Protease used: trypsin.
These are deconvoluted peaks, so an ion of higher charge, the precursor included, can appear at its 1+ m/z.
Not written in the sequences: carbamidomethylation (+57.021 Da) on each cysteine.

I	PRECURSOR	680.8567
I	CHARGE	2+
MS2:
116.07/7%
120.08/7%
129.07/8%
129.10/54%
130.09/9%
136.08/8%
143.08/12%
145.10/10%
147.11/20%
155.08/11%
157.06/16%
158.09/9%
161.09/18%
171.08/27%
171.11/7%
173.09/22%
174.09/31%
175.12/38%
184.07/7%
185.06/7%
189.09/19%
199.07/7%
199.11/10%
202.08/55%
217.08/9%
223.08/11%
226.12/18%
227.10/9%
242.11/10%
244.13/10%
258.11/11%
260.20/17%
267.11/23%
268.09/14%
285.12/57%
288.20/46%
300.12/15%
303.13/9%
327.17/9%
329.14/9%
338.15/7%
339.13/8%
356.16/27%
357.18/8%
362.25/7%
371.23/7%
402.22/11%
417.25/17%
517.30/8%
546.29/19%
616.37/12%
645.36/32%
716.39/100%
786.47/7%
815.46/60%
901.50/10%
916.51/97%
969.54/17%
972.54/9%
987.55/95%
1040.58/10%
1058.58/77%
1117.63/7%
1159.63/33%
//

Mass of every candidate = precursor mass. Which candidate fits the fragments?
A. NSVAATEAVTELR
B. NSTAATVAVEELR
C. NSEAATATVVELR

NSTAATVAVEELR, listed as B. Matched ions (b and y): 5 for A, 13 for B and 5 for C.

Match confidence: almost certain
Annotation: y(6) at 716.39; y(8) at 916.51; y(9) at 987.55; y(10) at 1058.58; y(7) at 815.46; b(3)-H2O at 285.12; b(2) at 202.08; y(2) at 288.20; y(1) at 175.12; y(11) at 1159.63; y(5) at 645.36; a(2) at 174.09; b(4)-H2O at 356.16; int ST-H2O at 171.08; int TA at 173.09; int ST at 189.09; y(4) at 546.29; int ST-CO at 161.09; int TAA-H2O at 226.12; y(3) at 417.25; y(9)-H2O at 969.54; int AA at 143.08; int TA-H2O at 155.08; int TA-CO at 145.10; y(10)-H2O at 1040.58; int TAA at 244.13; b(3) at 303.13; y(1)-NH3 at 158.09; b(2)-NH3 at 185.06; b(2)-H2O at 184.07; int VA at 171.11; int TVAV at 371.23